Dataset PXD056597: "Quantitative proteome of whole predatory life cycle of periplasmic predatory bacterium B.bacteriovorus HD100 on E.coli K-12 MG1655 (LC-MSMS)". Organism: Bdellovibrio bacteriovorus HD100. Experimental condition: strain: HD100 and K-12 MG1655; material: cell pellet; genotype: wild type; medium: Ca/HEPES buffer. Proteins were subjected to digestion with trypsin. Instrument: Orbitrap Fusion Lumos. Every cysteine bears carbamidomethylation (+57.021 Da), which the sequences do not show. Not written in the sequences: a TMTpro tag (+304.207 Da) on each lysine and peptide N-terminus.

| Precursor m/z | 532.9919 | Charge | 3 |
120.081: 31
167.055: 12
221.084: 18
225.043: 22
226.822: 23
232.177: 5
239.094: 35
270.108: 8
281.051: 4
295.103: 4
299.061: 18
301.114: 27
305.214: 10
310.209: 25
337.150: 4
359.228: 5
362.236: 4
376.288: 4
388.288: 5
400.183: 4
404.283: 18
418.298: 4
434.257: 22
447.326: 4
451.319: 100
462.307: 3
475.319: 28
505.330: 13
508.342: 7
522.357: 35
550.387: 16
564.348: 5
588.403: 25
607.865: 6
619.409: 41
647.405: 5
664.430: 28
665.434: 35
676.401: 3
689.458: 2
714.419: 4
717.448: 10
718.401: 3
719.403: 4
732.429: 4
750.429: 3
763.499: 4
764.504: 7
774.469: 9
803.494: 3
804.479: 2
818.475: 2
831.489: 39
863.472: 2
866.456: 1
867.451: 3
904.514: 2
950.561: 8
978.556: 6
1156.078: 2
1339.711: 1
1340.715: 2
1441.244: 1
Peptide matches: {"GLIEGGFPAK": "99%"}
Error: +0.4 ppm | Protein's organism: Bdellovibrio bacteriovorus
Fragment matches: 120.081 -> F immonium, 305.214 -> intact tag, 310.209 -> y(3)++, 362.236 -> b(1), 447.326 -> a(2), 451.319 -> y(1), 475.319 -> b(2), 505.330 -> y(2)-NH3, 522.357 -> y(2), 588.403 -> b(3), 619.409 -> y(3), 717.448 -> b(4), 774.469 -> b(5), 803.494 -> a(6), 831.489 -> b(6), 950.561 -> a(7), 978.556 -> b(7)